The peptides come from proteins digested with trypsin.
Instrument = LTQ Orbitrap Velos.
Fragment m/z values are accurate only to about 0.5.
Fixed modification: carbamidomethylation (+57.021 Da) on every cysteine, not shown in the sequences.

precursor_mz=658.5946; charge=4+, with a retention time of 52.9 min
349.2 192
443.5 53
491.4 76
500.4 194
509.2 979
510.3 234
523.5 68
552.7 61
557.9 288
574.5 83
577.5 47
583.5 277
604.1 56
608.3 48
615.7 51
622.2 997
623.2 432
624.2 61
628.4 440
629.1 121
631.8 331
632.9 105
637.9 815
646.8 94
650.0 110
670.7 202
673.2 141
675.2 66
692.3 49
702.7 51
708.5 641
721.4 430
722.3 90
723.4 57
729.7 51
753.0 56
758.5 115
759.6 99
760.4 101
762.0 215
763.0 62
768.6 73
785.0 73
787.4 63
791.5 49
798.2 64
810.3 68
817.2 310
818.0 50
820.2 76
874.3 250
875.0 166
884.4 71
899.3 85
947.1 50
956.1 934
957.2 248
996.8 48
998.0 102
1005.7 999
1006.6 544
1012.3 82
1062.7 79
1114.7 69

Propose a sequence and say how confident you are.
LKREEETLDTIKQYYVLCSSR
ID confidence: secure

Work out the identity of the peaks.
y(3)	349.2
y(4)	509.2
y(5)	622.2
y(6)	721.4
y(7)	884.4
y(13)^2+	817.2
b(8)^2+	500.4
b(9)	1114.7
b(9)^2+	557.9
b(10)^2+	608.3
b(14)^2+	874.3
b(14)^3+	583.5
b(15)^2+	956.1
b(15)^3+	637.9
b(16)^2+	1005.7
b(18)^3+	762.0
b(17)^3+ or y(11)^2+	708.5
y(4) isotope	510.3
y(5) isotope	623.2
y(6) isotope	722.3